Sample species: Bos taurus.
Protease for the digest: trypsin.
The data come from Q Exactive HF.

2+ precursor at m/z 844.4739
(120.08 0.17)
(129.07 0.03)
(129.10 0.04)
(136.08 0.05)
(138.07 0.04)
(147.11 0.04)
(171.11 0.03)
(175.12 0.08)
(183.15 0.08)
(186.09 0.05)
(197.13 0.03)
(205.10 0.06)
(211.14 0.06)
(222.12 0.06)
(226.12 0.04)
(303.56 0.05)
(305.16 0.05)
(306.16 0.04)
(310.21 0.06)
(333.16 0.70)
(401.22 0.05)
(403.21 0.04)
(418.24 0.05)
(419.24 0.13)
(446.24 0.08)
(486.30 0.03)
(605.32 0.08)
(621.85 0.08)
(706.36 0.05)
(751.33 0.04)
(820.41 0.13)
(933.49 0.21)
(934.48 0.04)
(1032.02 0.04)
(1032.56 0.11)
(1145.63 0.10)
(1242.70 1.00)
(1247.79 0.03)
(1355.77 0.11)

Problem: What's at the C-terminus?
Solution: R = arginine.

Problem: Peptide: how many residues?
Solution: Its length is 14 residues.

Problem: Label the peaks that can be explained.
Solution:
175.12  y1 +R
419.24  y3 +PF
605.32  y4 +W
706.36  y5 +T
820.41  y6 +N
933.49  y7 +L
1032.56  y8 +V
1145.63  y9 +L
1242.70  y10 +P
621.85  y10++
1355.77  y11 +L
205.10  b2 +FG
333.16  b3 +Q
446.24  b4 +L
305.16  a3
418.24  a4
183.15  int(LP-CO)
186.09  int(GQ)
211.14  int(LP)
310.21  int(PLV)
120.08  immonium F

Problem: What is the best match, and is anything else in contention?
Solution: FGQLPLVLNTWPFR
Chance of being right: 0.99
Lower-ranked matches: none in contention